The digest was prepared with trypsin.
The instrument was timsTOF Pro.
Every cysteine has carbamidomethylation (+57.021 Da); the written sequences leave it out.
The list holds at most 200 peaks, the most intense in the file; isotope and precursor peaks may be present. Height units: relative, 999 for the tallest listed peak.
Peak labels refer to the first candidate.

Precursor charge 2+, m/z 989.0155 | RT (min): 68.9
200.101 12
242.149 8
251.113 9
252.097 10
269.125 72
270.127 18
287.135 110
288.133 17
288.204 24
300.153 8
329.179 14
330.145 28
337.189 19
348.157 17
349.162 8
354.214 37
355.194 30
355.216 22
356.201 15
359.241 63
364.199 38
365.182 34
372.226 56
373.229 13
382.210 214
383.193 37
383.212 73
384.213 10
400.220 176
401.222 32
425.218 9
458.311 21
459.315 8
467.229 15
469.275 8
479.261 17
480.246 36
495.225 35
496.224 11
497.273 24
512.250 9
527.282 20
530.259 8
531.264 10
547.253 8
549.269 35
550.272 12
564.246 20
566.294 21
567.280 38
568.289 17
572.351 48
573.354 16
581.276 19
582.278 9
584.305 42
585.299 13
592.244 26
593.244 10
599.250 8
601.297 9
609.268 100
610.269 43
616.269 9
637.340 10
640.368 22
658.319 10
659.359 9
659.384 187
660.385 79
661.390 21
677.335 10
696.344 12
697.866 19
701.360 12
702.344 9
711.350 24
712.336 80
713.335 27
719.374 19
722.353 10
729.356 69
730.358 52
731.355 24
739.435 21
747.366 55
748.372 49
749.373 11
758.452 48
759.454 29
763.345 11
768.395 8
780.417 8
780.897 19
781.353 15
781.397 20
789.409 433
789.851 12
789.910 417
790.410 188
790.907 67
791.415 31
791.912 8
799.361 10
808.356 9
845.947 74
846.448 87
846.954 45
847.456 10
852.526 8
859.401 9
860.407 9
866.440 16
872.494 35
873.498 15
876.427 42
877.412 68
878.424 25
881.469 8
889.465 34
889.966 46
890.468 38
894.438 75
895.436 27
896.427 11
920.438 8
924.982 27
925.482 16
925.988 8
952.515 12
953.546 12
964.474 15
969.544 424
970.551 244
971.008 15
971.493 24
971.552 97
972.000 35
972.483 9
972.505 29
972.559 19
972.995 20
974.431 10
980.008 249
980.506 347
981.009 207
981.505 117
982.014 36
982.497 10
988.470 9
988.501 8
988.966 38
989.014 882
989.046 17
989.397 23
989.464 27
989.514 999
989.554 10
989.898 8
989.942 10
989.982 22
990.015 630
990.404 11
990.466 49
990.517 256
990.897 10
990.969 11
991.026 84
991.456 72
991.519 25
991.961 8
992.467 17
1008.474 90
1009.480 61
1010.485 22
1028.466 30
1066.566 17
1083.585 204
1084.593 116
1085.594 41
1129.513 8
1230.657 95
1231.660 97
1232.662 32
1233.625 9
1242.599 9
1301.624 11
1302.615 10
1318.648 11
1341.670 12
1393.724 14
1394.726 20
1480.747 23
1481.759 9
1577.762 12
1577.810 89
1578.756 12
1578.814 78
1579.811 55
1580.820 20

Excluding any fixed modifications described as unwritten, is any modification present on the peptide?
No, there is none to report.

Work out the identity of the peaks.
288.20 [y2], 359.24 [y3], 458.31 [y4], 572.35 [y5], 659.38 [y6], 758.45 [y7], 872.49 [y8], 969.54 [y9], 1083.59 [y10], 1230.66 [y11], 1393.72 [y12], 1480.75 [y13], 1577.81 [y14], 789.41 [y14++], 845.95 [y15++], 889.47 [y16++], 924.98 [y17++], 200.10 [b2], 287.14 [b3], 400.22 [b4], 497.27 [b5], 584.31 [b6], 747.37 [b7], 894.44 [b8], 1008.47 [b9], 1318.65 [b12], 952.52 [y9-NH3], 1066.57 [y10-NH3], 780.90 [y14-NH3++], 269.13 [b3-H2O], 382.21 [b4-H2O], 383.19 [b4-NH3], 479.26 [b5-H2O], 480.25 [b5-NH3], 566.29 [b6-H2O], 567.28 [b6-NH3], 729.36 [b7-H2O], 876.43 [b8-H2O], 877.41 [b8-NH3], 991.46 [b9-NH3], 1301.62 [b12-NH3], 372.23 [a4], 469.28 [a5], 719.37 [a7], 866.44 [a8], 980.01 [p-H2O++], 980.51 [p-NH3++], 989.01 [p++], 330.15 [internal PSY-H2O], 348.16 [internal PSY], 495.23 [internal PSYF], 512.25 [internal PNVSN], 609.27 [internal PSYFN], 270.13 [b3-H2O isotope], 349.16 [internal PSY isotope], 373.23 [a4 isotope], 383.21 [b4-H2O isotope], 384.21 [b4-H2O 2nd isotope], 401.22 [b4 isotope], 459.32 [y4 isotope], 496.22 [internal PSYF isotope], 568.29 [b6-NH3 isotope], 573.35 [y5 isotope], 610.27 [internal PSYFN isotope], 660.39 [y6 isotope], 661.39 [y6 2nd isotope], 730.36 [b7-H2O isotope], 731.36 [b7-H2O 2nd isotope], 748.37 [b7 isotope], 749.37 [b7 2nd isotope], 759.45 [y7 isotope], 781.40 [y14-NH3++ isotope], 789.91 [y14++ isotope], 790.41 [y14++ 2nd isotope], 790.91 [y14++ 3rd isotope], 846.45 [y15++ isotope], 846.95 [y15++ 2nd isotope], 847.46 [y15++ 3rd isotope], 873.50 [y8 isotope], 889.97 [y16++ isotope], 890.47 [y16++ 2nd isotope], 895.44 [b8 isotope], 925.48 [y17++ isotope], 925.99 [y17++ 2nd isotope], 970.55 [y9 isotope], 971.55 [y9 2nd isotope], 981.01 [p-NH3++ isotope], 981.51 [p-NH3++ 2nd isotope], 982.01 [p-NH3++ 3rd isotope], 992.47 [b9-NH3 isotope], 1009.48 [b9 isotope], 1010.49 [b9 2nd isotope], 1084.59 [y10 isotope], 1085.59 [y10 2nd isotope], 1231.66 [y11 isotope], 1232.66 [y11 2nd isotope], 1394.73 [y12 isotope], 1481.76 [y13 isotope], 1578.81 [y14 isotope], 1579.81 [y14 2nd isotope], 1580.82 [y14 3rd isotope]

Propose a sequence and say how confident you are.
QASLPSYFNPNVSNVAIR, 99%

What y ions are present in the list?
y2, y3, y4, y5, y6, y7, y8, y9, y10, y11, y12, y13, y14, y15, y16 and y17.

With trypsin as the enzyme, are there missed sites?
It has none.